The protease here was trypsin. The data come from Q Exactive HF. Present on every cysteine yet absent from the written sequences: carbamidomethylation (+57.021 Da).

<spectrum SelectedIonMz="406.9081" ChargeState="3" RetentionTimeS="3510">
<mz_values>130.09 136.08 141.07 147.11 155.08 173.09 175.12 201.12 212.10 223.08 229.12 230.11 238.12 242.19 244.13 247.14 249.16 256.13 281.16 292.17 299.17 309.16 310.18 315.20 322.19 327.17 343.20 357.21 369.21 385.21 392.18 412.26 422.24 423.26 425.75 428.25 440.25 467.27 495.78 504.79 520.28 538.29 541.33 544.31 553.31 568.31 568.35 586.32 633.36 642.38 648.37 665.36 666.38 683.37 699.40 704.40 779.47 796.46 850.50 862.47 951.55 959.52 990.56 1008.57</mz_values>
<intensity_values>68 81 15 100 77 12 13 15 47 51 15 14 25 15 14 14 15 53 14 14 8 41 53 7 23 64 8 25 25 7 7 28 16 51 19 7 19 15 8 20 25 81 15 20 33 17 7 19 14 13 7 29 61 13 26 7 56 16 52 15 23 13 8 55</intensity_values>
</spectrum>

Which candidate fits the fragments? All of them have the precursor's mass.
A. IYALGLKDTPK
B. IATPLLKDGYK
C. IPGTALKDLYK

The peptide is IPGTALKDLYK (C). How many b and y ions match? 2 for A, 4 for B and 15 for C.

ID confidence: 99%
Matched peaks: y1-NH3 130.09, imm Y 136.08, y1 147.11, int(PG) 155.08, int(TA) 173.09, int(DL-CO) 201.12, int(GTA-H2O) 212.10, int(DL) 229.12, int(GTA) 230.11, int(PGT-H2O) 238.12, int(LK) 242.19, int(KD) 244.13, int(PGT) 256.13, y2-H2O 292.17, y2 310.18, int(PGTA) 327.17, int(GTAL) 343.20, int(LKD) 357.21, b4 369.21, int(DLY) 392.18, a5 412.26, b5-H2O 422.24, y3 423.26, y7²⁺ 425.75, int(ALKD) 428.25, b5 440.25, y8-H2O²⁺ 467.27, y9-H2O²⁺ 495.78, y9²⁺ 504.79, y4-H2O 520.28, y4 538.29, y10-H2O²⁺ 544.31, y10²⁺ 553.31, y5-H2O 648.37, y5 666.38, y6 779.47, b8 796.46, y7 850.50, y8 951.55, y9-H2O 990.56, y9 1008.57